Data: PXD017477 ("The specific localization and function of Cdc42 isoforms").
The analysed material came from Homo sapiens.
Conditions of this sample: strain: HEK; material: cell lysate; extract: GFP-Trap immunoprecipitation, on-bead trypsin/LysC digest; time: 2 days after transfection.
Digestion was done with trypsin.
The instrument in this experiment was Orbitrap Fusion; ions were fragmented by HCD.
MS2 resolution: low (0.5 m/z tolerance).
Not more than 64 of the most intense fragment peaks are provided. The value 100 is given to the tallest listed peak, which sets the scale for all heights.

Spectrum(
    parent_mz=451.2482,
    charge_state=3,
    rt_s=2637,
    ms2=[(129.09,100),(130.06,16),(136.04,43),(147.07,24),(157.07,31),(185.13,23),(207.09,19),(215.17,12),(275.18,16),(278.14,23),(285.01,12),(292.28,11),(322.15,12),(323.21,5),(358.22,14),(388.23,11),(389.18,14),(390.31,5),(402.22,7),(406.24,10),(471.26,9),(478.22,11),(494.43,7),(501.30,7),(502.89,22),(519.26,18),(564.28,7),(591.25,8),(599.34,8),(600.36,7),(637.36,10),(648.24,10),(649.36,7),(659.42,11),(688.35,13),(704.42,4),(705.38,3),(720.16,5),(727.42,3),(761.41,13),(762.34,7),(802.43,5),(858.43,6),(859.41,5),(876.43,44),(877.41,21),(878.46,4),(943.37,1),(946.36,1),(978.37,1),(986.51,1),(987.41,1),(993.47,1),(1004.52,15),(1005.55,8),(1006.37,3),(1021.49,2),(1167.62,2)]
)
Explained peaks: 129.09 is y1-18 | 136.04 is imm Y | 147.07 is y1 | 157.07 is a2 | 185.13 is b2 | 278.14 is y2 | 388.23 is y3-18 | 389.18 is y3-17 | 390.31 is y3-17 iso1 | 406.24 is y3 | 501.30 is y4-18 | 502.89 is y8^2 | 519.26 is y4 | 591.25 is b5 | 648.24 is y5 | 704.42 is b6 | 761.41 is y6 | 762.34 is y6 iso1 | 858.43 is y7-18 | 876.43 is y7 | 877.41 is y7 iso1 | 1004.52 is y8 | 1005.55 is y8 iso1 | 1167.62 is y9
Rank 1: LAYKDLEIQMK 99%
Elemental formula: C61H102N14O18S
Precursor mass error: +0.8 ppm
Matched intensity: 65%
Measured neutral mass: 1350.723 Da